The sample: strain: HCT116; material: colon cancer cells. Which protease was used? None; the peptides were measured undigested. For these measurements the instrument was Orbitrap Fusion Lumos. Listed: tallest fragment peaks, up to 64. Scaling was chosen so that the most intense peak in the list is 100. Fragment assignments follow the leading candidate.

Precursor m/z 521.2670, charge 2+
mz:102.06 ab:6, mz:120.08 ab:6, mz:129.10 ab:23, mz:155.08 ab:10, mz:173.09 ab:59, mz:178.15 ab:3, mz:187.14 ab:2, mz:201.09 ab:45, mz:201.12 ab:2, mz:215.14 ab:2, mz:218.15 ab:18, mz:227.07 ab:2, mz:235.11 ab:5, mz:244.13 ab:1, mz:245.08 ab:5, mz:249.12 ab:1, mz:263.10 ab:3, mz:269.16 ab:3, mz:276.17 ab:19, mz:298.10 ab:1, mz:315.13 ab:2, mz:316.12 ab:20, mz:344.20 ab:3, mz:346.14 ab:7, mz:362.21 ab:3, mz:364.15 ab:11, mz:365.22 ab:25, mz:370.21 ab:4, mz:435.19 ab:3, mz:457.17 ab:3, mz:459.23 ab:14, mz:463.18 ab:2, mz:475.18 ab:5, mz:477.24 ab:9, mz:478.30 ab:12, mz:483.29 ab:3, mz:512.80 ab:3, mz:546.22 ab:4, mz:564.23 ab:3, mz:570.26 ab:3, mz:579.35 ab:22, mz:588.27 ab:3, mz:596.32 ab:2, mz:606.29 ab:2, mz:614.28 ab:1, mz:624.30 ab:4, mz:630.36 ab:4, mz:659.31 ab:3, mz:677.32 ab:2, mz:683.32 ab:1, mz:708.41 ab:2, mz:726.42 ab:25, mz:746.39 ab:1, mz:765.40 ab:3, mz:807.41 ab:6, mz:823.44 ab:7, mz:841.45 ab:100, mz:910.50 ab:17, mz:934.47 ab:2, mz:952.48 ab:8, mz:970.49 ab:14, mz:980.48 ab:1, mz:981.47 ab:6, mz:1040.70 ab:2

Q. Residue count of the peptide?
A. Number of residues: 9.

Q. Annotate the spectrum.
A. 218.15 (y2 +KA), 365.22 (y3 +F), 478.30 (y4 +I), 579.35 (y5 +T), 726.42 (y6 +F), 841.45 (y7 +D), 970.49 (y8 +E), 201.09 (b2 +AE), 316.12 (b3 +D), 463.18 (b4 +F), 564.23 (b5 +T), 677.32 (b6 +I), 952.48 (b8 +FK), 201.12 (y2-NH3), 708.41 (y6-H2O), 823.44 (y7-H2O), 477.24 (y8-NH3++), 298.10 (b3-H2O), 546.22 (b5-H2O), 659.31 (b6-H2O), 934.47 (b8-H2O), 173.09 (a2), 435.19 (a4), 187.14 (internal TI-CO), 215.14 (internal TI), 227.07 (internal ED-H2O), 235.11 (internal DF-CO), 245.08 (internal ED), 249.12 (internal FT), 263.10 (internal DF), 276.17 (internal FK), 344.20 (internal FTI-H2O), 346.14 (internal DFT-H2O), 362.21 (internal FTI), 364.15 (internal DFT), 102.06 (immonium E), 120.08 (immonium F)

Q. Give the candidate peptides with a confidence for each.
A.
- AEDFTIFKA: 0.99
Probably co-isolated: AENPFLTHL (2+, m/z 521.27): 269.16 (y2), 315.13 (b3), 370.21 (y3), 483.29 (y4), 630.36 (y5)